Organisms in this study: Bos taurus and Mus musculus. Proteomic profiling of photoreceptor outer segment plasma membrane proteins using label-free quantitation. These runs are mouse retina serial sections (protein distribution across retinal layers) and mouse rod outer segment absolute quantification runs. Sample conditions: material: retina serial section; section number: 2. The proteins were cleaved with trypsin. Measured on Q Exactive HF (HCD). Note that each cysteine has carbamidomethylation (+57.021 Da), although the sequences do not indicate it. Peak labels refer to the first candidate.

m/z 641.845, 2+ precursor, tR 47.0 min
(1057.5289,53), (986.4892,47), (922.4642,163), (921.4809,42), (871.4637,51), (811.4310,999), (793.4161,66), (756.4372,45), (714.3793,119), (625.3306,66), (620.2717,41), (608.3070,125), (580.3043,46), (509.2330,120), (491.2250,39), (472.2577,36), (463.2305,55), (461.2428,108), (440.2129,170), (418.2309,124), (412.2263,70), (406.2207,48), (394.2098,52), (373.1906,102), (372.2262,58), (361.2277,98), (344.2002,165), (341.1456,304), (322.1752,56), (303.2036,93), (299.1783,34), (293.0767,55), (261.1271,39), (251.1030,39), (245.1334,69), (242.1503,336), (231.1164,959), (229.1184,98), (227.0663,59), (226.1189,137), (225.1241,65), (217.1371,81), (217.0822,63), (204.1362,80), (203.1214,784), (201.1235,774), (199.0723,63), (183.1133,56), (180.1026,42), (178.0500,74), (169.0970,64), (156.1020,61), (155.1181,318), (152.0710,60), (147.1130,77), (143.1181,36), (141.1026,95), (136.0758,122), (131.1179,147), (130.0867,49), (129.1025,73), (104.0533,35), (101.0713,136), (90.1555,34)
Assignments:
ion	m/z
y1 +K	147.1130
y2 +G	204.1362
y3 +V	303.2036
y4 +D	418.2309
y6++ +PQ	322.1752
y7 +A	714.3793
y8 +P	811.4310
y8++	406.2207
b2 +VM	231.1164
b3 +L	344.2002
b4 +Q	472.2577
y1-H2O	129.1025
y1-NH3	130.0867
y6-H2O	625.3306
y8-H2O	793.4161
y9-H2O	921.4809
y9-NH3	922.4642
y9-H2O++	461.2428
a2	203.1214
int(PA-CO)	141.1026
int(PA)	169.0970
int(ML-CO)	217.1371
int(QP)	226.1189
int(LQ)	242.1503
int(ML)	245.1334
int(PQD)	341.1456
int(MLQ)	373.1906
int(QPAP)	394.2098
int(PQDV)	440.2129
int(PAPQD)	509.2330
int(PAPQDV)	608.3070
immonium Q	101.0713
immonium M	104.0533
Peptide call: VMLQPAPQDVGK (confidence 0.99)
Modified residues: none; Intensity explained: 68%; Cleavages seen: 9 of 11; Measured neutral mass: 1281.675 Da; Termini: one end was not made by the enzyme; Order not shown by the fragments: V1-M2, P7-Q8